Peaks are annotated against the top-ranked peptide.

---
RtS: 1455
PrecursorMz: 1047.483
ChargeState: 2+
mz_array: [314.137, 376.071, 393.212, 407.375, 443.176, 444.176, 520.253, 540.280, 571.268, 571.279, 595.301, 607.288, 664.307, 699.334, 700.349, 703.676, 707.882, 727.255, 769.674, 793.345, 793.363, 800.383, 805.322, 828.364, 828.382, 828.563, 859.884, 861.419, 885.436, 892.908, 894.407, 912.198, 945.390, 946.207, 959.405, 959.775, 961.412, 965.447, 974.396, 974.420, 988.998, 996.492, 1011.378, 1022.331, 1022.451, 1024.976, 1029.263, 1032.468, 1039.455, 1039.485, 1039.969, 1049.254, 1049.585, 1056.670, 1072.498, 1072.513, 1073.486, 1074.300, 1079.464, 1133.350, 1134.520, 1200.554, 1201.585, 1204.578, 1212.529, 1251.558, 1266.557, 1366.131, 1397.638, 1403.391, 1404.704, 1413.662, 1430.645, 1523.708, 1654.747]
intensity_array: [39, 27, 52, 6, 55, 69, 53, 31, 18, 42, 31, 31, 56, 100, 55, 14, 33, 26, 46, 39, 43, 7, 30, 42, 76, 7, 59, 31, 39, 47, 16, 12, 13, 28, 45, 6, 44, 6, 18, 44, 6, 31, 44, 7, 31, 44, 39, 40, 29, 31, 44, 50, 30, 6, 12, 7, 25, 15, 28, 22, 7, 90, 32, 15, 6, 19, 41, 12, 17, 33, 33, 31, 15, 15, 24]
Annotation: y4 = 520.253, y5 +S = 607.288, y6 +G = 664.307, y7 +E = 793.345, y8 +T = 894.407, y9 +Q = 1022.451, y11 +ML = 1266.557, y13 +QE = 1523.708, b3 +SPE = 314.137, b4 +E = 443.176, b5 +K = 571.268, b6 +Q = 699.334, b7 +E = 828.382, b8 +M = 959.405, b9 +L = 1072.498, b10 +Q = 1200.554, b12 +TE = 1430.645, b17(2+) = 974.420, a7 = 800.383
Candidate sequences:
- SPEEKQEMLQTEGSQC[+71.0371]AK, probability 98%
Intensity explained: 33%
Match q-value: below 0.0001
Protein: V-type proton ATPase subunit H (ATP6V1H, Q9UI12)
Location: 58-75
Organism: Homo sapiens
Residues the ladder does not order: S1-E3, Q15-A17

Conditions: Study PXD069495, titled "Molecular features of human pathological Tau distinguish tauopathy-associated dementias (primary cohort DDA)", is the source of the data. Organism(s): Homo sapiens. Conditions of this sample: material: cerebral cortex; clinical group: Alzheimer disease; extract: sarkosyl-insoluble fraction. For digestion, trypsin was used. Measurements were performed with timsTOF Pro as the instrument.